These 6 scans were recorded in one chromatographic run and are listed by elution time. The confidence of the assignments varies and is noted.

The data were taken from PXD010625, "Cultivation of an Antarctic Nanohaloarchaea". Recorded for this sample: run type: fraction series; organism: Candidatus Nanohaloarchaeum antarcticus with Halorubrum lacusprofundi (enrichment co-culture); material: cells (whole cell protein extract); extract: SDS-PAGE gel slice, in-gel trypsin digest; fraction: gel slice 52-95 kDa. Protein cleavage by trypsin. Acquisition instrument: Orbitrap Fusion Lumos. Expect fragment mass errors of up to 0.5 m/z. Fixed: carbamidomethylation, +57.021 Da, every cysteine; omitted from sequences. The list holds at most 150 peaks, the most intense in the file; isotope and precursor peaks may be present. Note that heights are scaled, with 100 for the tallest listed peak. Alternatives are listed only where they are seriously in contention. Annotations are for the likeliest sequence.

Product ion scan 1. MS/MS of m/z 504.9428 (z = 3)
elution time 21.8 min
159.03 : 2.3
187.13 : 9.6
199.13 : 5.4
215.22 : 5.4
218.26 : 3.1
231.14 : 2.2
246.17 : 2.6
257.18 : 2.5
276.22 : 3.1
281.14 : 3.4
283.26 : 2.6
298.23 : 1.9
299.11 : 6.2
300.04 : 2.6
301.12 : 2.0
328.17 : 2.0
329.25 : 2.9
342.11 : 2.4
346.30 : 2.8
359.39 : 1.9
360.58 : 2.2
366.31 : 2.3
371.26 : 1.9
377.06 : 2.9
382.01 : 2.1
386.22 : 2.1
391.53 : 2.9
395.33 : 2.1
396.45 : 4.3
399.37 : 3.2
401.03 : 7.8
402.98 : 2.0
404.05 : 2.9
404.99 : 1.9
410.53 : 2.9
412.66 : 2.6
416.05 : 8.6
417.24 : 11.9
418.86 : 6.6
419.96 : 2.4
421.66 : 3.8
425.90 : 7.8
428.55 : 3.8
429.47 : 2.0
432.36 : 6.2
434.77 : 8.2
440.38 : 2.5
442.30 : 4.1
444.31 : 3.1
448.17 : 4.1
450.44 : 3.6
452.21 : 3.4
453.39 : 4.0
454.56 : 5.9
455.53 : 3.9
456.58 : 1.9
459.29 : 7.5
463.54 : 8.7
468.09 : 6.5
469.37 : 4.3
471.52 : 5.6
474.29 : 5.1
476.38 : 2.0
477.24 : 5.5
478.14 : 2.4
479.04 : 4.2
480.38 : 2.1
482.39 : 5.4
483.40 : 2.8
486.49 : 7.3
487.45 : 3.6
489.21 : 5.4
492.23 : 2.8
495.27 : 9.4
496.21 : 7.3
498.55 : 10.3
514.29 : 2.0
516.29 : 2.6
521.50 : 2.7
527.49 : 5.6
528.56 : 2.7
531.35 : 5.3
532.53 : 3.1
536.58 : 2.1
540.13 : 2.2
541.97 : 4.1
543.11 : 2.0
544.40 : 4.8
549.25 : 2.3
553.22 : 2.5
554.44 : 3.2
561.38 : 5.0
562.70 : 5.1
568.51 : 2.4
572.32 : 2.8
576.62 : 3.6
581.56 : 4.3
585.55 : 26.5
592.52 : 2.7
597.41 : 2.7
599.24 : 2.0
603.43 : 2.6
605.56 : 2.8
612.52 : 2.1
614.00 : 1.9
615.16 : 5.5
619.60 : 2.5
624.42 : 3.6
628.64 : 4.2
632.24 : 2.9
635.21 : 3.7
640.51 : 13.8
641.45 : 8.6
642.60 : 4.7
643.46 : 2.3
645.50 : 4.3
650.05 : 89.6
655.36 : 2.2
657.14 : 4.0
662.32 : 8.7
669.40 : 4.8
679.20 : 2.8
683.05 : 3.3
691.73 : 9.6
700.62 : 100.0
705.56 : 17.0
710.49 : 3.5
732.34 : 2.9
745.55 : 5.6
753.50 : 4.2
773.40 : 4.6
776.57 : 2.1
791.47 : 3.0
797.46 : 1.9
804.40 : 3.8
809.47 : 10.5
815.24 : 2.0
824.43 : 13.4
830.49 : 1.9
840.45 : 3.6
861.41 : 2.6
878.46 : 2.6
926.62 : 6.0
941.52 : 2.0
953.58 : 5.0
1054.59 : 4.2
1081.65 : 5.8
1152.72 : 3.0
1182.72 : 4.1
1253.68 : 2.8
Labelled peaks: 346.30 y3; 459.29 y4; 585.55 y10++; 650.05 y11++; 700.62 y12++; 215.22 b2; 1054.59 b9; 187.13 a2; 463.54 b8++ or y8++; 691.73 y12-H2O++ or y12-NH3++
Candidate: LTESRPQNQLQAK
Confidence: high
Molecular formula: C63H109N21O22; Calculated mass: 1511.8056 Da; Explained intensity: 32%

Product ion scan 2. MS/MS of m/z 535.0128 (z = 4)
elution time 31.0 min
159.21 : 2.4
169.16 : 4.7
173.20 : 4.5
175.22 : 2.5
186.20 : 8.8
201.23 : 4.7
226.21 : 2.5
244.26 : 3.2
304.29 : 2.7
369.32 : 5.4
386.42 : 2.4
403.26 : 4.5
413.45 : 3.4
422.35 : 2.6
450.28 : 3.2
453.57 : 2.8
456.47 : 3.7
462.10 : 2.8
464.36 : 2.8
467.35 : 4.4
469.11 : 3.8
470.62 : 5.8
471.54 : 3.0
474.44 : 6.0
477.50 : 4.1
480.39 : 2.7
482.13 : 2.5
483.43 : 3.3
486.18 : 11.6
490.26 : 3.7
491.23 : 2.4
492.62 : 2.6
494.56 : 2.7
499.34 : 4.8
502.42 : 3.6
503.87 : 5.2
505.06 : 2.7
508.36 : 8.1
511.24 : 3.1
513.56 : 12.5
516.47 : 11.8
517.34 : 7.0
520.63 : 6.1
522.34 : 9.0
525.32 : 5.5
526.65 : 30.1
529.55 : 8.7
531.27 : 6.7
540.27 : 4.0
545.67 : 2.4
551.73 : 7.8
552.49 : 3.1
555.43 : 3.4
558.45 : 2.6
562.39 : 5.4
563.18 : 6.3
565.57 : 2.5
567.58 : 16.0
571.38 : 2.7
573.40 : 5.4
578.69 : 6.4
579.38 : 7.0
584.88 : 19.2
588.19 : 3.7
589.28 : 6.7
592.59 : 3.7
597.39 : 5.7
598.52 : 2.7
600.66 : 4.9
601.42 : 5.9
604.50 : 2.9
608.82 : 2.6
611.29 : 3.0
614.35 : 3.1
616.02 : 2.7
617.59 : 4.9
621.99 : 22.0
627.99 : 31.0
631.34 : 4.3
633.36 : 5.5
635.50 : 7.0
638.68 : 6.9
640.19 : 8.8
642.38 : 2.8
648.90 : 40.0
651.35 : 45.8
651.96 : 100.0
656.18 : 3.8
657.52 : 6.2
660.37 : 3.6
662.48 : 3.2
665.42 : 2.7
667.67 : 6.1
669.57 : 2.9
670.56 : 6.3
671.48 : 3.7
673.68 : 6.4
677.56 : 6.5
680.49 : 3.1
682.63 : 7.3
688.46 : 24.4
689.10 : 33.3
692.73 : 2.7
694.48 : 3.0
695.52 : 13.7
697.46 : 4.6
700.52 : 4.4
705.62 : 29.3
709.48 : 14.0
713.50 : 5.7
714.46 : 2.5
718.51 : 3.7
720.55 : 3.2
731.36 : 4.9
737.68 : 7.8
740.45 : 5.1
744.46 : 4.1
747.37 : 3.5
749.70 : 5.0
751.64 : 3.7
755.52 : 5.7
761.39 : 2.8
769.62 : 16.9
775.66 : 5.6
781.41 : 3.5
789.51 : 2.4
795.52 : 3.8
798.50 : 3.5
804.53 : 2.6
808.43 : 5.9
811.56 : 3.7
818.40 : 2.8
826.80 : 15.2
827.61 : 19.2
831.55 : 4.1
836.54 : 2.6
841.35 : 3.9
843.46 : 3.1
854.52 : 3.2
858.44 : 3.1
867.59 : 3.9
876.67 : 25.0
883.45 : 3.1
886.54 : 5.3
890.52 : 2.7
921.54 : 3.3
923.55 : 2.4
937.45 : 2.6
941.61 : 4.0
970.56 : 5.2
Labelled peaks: 403.26 y3; 589.28 y5; 567.58 y9++; 648.90 y10++; 705.62 y11++; 769.62 y12++; 513.56 y12+++; 826.80 y13++; 876.67 y14++; 584.88 y14+++; 627.99 y15+++; 651.35 y16+++; 186.20 b2
Candidate: GQAEVDKLYSRWDDAVER
Confidence: high
Molecular formula: C92H141N27O32; Calculated mass: 2136.0236 Da; Explained intensity: 25%

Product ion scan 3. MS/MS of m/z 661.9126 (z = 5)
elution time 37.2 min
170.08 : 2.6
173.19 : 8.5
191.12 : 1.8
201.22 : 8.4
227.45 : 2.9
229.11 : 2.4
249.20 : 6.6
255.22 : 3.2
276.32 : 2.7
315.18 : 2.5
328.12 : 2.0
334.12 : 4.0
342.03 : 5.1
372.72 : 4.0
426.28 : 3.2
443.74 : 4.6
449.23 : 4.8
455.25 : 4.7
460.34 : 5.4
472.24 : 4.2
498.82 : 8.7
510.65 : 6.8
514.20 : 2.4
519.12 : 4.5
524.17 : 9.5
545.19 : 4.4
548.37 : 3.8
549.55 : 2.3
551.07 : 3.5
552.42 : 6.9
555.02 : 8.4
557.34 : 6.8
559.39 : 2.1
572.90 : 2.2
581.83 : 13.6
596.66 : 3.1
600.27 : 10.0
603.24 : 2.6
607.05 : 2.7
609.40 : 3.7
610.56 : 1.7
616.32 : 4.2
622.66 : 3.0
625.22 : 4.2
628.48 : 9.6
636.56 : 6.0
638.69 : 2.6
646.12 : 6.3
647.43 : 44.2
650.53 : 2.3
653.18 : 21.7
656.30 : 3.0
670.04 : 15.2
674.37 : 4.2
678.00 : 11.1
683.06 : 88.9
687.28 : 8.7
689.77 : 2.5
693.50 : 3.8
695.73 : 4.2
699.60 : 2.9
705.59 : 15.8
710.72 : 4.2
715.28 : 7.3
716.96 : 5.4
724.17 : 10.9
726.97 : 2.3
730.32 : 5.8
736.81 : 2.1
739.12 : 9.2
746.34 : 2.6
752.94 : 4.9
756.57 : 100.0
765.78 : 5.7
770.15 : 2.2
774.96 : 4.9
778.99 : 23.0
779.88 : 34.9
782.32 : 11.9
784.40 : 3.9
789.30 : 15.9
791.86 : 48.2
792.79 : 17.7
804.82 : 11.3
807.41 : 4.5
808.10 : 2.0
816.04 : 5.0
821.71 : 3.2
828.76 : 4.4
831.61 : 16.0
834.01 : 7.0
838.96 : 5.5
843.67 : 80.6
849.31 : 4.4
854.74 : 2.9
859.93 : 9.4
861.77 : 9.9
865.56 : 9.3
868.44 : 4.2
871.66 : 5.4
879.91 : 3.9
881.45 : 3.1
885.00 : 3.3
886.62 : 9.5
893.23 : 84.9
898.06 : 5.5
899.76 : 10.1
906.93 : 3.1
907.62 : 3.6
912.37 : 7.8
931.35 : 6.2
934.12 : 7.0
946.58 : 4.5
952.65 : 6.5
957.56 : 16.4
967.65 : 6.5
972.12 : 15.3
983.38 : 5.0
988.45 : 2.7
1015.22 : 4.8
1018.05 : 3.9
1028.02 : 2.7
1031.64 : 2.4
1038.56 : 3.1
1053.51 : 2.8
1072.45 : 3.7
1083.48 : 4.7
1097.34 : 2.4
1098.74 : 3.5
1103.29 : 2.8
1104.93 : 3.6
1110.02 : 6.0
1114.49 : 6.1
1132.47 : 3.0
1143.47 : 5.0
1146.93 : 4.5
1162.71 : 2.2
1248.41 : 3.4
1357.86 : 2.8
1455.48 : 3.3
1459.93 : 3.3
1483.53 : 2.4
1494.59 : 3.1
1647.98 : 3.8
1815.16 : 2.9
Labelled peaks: -
Candidate: none found

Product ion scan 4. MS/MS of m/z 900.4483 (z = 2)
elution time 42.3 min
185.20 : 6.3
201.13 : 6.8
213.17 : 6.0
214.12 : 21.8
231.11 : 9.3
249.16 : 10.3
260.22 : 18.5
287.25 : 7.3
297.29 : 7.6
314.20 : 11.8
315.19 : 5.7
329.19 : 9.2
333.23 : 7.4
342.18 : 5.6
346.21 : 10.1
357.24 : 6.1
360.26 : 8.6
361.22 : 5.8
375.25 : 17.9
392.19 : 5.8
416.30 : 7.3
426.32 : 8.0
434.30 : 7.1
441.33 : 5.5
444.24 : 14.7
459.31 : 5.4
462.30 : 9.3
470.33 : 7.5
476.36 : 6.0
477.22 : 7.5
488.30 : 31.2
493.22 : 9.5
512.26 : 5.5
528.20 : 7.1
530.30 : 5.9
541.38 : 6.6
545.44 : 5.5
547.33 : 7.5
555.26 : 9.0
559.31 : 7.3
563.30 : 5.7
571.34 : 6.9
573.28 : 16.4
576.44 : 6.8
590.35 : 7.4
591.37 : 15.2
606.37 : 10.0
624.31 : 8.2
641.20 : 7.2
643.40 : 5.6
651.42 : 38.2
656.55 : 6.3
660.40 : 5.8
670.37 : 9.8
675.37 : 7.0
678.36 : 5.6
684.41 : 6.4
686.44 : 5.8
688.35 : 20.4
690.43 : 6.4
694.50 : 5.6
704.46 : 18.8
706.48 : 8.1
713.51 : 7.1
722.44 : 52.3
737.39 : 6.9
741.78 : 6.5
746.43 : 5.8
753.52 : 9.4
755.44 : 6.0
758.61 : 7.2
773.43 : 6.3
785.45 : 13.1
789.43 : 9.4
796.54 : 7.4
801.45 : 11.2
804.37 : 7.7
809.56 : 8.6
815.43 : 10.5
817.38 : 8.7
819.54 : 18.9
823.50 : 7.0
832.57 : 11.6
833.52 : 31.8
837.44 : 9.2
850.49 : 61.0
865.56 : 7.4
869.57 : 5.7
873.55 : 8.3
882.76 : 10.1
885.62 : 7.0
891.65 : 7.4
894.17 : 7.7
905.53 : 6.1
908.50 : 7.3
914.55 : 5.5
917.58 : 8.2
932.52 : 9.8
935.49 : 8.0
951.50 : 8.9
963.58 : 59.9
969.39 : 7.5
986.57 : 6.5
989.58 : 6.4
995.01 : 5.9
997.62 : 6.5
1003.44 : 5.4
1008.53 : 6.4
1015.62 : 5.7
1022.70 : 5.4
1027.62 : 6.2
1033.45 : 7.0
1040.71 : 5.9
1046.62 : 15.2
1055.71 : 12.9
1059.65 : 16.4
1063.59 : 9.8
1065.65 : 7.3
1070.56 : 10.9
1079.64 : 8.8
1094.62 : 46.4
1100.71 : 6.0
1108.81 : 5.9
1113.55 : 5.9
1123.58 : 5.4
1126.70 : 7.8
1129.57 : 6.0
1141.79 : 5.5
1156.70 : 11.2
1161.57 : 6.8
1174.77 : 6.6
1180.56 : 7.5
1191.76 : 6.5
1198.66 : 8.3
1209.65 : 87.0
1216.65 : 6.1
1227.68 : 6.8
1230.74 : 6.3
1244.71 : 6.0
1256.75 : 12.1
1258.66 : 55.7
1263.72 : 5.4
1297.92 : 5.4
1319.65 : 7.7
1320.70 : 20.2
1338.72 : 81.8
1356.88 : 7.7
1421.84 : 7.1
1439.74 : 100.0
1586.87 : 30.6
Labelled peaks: 260.22 y2; 706.48 y6; 1094.62 y9; 1209.65 y10; 1338.72 y11; 1439.74 y12; 1586.87 y13; 214.12 b3; 361.22 b4; 462.30 b5; 591.37 b6; 817.38 y7-NH3; 1320.70 y11-H2O; 444.24 b5-H2O; 573.28 b6-H2O; 688.35 b7-H2O; 333.23 a4; 434.30 a5; 563.30 a6; 678.36 a7; 1123.58 a11
Candidate: GGVFTEDM[Oxidation]IQGFLELK
Confidence: moderate

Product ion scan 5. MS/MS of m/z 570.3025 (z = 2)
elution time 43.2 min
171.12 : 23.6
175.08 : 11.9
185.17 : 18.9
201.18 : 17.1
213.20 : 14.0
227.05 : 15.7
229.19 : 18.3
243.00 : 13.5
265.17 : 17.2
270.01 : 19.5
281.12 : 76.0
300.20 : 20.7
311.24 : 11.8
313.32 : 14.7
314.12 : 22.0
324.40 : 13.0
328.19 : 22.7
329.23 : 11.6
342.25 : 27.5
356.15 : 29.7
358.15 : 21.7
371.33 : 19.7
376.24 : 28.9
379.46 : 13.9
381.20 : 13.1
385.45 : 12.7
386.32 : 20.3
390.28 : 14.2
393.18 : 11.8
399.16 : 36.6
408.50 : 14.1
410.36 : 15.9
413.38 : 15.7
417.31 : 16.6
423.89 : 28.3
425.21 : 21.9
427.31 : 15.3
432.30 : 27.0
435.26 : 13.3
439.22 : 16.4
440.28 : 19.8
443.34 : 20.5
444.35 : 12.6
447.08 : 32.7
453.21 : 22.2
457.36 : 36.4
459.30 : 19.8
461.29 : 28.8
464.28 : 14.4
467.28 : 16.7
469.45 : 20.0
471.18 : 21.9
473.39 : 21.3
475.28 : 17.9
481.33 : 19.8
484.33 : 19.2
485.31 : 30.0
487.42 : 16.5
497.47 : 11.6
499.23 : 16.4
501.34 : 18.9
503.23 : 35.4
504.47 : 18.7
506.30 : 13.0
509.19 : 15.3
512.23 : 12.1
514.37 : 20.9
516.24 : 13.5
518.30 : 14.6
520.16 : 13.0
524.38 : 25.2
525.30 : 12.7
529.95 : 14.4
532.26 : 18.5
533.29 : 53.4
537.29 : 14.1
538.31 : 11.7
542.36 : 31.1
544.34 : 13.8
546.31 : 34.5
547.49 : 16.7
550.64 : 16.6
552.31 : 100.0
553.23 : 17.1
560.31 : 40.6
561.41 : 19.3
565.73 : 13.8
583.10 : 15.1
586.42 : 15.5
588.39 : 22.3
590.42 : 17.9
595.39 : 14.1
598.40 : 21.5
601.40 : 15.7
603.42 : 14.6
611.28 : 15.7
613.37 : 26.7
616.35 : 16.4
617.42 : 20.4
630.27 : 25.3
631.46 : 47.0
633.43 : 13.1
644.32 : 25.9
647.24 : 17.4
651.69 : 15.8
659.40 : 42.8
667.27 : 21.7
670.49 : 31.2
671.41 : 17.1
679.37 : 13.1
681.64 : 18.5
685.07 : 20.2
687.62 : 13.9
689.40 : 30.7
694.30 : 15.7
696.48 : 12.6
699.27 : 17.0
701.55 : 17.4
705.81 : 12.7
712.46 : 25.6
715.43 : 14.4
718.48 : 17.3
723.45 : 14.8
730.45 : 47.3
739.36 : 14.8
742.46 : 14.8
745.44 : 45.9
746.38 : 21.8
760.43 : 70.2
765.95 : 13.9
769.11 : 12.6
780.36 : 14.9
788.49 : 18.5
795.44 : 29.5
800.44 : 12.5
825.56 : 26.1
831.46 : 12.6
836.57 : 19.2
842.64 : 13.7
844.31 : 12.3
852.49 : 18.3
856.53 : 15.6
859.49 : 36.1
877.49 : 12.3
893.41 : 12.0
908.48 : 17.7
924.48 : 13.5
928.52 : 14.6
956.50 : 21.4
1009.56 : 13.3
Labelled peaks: 281.12 y2; 481.33 y4; 171.12 b2; 399.16 b4; 546.31 b5; 659.40 b6; 730.45 b7; 859.49 b8; 381.20 b4-H2O; 712.46 b7-H2O; 547.49 b5 iso1
Candidate: AVVEFLAEYV
Confidence: moderate

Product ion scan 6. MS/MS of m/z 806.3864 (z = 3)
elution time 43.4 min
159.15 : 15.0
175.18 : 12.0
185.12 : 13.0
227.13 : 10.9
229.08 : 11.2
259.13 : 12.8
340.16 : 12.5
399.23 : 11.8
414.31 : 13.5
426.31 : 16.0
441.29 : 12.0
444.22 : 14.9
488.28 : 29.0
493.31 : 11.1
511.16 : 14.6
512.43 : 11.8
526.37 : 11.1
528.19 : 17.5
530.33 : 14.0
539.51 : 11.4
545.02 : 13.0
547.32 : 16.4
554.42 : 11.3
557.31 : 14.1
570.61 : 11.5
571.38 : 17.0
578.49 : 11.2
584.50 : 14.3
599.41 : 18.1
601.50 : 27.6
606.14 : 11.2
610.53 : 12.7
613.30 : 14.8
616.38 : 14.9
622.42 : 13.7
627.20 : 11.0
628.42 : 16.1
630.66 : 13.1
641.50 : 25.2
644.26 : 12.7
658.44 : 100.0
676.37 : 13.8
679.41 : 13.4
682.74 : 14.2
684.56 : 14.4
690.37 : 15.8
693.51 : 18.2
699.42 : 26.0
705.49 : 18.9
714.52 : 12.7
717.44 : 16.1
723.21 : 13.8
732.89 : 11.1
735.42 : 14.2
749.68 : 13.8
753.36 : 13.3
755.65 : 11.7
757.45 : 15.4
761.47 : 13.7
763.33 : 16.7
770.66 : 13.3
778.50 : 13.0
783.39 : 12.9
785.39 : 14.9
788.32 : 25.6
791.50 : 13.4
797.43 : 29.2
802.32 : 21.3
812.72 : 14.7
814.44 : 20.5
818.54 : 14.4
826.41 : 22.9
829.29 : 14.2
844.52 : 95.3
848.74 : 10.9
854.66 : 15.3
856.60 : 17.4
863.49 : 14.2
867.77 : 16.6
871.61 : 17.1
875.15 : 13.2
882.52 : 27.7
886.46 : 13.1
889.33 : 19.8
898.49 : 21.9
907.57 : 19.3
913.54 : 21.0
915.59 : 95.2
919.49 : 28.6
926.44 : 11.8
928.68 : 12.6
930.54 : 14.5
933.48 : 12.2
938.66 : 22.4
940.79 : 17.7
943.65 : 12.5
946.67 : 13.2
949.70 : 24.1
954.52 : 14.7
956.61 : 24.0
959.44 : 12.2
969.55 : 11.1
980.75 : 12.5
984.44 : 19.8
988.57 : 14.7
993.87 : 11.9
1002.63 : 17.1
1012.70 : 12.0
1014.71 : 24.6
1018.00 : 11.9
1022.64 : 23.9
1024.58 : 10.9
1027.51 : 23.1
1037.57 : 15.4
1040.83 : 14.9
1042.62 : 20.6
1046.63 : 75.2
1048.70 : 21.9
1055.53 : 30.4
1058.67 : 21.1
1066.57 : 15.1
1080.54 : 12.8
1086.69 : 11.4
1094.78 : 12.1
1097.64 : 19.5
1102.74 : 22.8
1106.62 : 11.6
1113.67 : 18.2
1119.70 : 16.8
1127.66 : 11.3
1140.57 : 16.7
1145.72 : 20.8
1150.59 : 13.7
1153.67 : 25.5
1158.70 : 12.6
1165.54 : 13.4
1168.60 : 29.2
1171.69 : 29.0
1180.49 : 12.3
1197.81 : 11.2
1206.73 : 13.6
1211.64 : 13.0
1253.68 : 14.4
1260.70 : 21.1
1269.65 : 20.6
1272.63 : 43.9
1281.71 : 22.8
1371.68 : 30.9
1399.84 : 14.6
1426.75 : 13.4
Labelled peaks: 175.18 y1; 601.50 y5; 658.44 y6; 844.52 y7; 915.59 y8; 1046.63 y9; 1145.72 y10; 1260.70 y11; 259.13 b2; 613.30 b6; 783.39 b8; 882.52 b9; 1272.63 b12; 1371.68 b13; 898.49 y8-NH3; 1127.66 y10-H2O; 441.29 b4-H2O; 488.28 y4 or a5; 159.15 imm. W
Candidate: EEVTGPLGVDCDVMAWGLALER
Confidence: high
Molecular formula: C104H165N27O35S2; Calculated mass: 2416.1403 Da; Explained intensity: 25%